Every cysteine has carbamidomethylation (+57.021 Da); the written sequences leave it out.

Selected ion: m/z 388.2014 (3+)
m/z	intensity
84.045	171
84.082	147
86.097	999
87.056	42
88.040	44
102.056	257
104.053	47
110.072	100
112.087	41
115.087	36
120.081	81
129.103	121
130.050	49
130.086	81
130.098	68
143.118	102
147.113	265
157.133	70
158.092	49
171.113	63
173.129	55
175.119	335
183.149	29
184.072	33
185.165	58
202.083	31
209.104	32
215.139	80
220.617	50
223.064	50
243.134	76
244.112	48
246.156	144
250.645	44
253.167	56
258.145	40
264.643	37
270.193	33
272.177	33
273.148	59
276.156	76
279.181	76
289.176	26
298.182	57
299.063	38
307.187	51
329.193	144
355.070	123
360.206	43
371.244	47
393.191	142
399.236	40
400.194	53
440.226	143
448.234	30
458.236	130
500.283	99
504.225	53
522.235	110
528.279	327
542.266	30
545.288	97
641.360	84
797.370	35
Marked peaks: 175.119 y(1) | 246.156 y(2) | 393.191 y(3) | 522.235 y(4) | 270.193 b(2) | 399.236 b(3) | 528.279 b(4) | 264.643 b(4)++ | 641.360 b(5) | 158.092 y(1)-NH3 | 329.193 y(3)-CH4SO | 458.236 y(4)-CH4SO | 504.225 y(4)-H2O | 253.167 b(2)-NH3 | 371.244 a(3) | 500.283 a(4) | 215.139 EL-CO internal | 243.134 EL internal | 84.045 imm(E-H2O) | 86.097 imm(L/I) | 102.056 imm(E) | 104.053 imm(M) | 112.087 imm(R-NH3)
Possible peptides:
* LREELEM(ox)AR: weak
* LREEIEM(ox)AR: weak
The I/L forms fit the peaks equally well.

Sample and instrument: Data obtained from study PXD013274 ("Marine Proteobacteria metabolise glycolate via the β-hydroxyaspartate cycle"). Sample source (organism): Paracoccus denitrificans PD1222. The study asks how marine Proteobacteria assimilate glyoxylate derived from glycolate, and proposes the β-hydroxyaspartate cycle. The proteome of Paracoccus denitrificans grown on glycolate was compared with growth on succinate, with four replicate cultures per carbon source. Sample conditions: strain: PD1222; material: cells; time: mid-exponential phase; extract: SDS lysate, tryptic peptides (SP3). Enzyme used for proteolysis: trypsin. The spectra were recorded on Q Exactive.